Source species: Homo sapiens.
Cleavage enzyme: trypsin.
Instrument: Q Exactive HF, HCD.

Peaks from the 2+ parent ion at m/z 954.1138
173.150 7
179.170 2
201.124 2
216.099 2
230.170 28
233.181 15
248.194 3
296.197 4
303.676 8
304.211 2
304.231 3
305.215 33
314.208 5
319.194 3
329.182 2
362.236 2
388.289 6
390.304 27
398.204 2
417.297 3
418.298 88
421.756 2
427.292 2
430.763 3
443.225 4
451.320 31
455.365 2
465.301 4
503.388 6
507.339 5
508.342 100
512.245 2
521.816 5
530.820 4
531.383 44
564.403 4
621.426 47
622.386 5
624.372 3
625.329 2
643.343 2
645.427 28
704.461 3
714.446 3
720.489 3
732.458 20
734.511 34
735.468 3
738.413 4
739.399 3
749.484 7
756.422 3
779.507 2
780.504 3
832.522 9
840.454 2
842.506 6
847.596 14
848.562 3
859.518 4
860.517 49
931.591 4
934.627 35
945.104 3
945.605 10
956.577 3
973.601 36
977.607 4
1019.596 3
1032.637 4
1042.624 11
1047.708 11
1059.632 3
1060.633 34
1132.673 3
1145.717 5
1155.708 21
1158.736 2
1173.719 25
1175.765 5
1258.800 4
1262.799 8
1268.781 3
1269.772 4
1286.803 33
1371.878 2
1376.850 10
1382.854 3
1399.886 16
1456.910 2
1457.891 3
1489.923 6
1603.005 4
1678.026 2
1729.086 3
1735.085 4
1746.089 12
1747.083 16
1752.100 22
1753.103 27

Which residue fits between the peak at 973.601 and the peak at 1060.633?
A difference of 87.032 is observed; it matches serine (S), residue mass 87.032.

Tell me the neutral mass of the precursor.
Result 1906.213 Da; calc: (m/z − 1.00728) × 2.

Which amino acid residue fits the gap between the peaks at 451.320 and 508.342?
Spacing 57.022 -> glycine (G), residue mass 57.021.

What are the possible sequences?
(tmtpro)-LINSQISLLIGK(tmtpro)
Confidence in the match: 0.99
Alternatives: nothing close

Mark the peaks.
- 201.124: internal IS
- 216.099: internal SQ
- 296.197: internal ISL-H2O
- 305.215: intact tag
- 314.208: internal ISL
- 329.182: internal SQI
- 390.304: a1
- 418.298: b1
- 427.292: internal ISLL
- 443.225: internal INSQ
- 451.320: y1
- 503.388: a2
- 508.342: y2
- 531.383: b2
- 621.426: y3
- 645.427: b3
- 704.461: a4
- 714.446: b4-H2O
- 732.458: b4
- 734.511: y4
- 832.522: a5
- 842.506: b5-H2O
- 847.596: y5
- 860.517: b5
- 934.627: y6
- 945.104: p-H2O 2+
- 945.605: p-NH3 2+
- 956.577: b6-NH3
- 973.601: b6
- 1032.637: a7
- 1042.624: b7-H2O
- 1047.708: y7
- 1060.633: b7
- 1145.717: a8
- 1155.708: b8-H2O
- 1158.736: y8-NH3
- 1173.719: b8
- 1175.765: y8
- 1258.800: a9
- 1262.799: y9
- 1268.781: b9-H2O
- 1269.772: b9-NH3
- 1286.803: b9
- 1376.850: y10
- 1382.854: b10-NH3
- 1399.886: b10
- 1456.910: b11
- 1489.923: y11

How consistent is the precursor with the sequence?
Computed m/z 954.1129, giving +1.0 ppm error.

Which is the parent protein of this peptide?
Phosphatidylinositol 4,5-bisphosphate 3-kinase catalytic subunit delta isoform (PIK3CD, O00329), residues 112 to 123.

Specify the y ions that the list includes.
y1, y2, y3, y4, y5, y6, y7, y8, y9, y10 and y11.

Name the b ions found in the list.
b1, b2, b3, b4, b5, b6, b7, b8, b9, b10 and b11.